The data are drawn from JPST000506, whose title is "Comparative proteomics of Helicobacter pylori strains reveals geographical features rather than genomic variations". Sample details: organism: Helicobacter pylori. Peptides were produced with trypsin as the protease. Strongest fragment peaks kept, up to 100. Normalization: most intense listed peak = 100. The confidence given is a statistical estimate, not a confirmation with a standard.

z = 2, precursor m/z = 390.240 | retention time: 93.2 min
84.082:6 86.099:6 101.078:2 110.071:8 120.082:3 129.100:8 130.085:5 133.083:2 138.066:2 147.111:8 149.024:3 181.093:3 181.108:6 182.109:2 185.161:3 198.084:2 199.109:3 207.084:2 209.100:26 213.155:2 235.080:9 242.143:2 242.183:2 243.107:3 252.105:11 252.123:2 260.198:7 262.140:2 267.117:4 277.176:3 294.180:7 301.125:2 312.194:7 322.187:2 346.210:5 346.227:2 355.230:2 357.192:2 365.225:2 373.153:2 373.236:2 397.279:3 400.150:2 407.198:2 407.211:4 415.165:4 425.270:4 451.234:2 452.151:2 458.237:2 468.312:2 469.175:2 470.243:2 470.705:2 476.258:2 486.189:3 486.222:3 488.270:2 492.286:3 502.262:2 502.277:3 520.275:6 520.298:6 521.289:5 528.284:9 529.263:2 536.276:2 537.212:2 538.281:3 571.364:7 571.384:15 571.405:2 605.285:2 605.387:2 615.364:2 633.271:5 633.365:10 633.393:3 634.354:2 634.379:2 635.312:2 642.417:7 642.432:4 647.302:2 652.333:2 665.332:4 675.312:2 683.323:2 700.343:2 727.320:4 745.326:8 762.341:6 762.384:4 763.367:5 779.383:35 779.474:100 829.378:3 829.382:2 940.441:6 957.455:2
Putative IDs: {"HAPTILK": "95%"}
Formula: C36H62N10O9; Calculated monoisotopic mass: 778.4701 Da; Matched intensity: 44%; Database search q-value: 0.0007; Neutral mass: 778.465 Da
What each peak is: 86.099: immonium L/I | 110.071: immonium H | 129.100: y1-H2O | 130.085: y1-NH3 | 147.111: y1 | 181.108: a2 | 209.100: b2 | 242.183: y2-H2O | 260.198: y2 | 407.198: b4 | 425.270: internal PTIL | 492.286: a5 | 502.277: b5-H2O | 520.275: b5 | 571.384: y5 | 615.364: b6-H2O | 633.365: b6 | 642.417: y6 | 779.474: precursor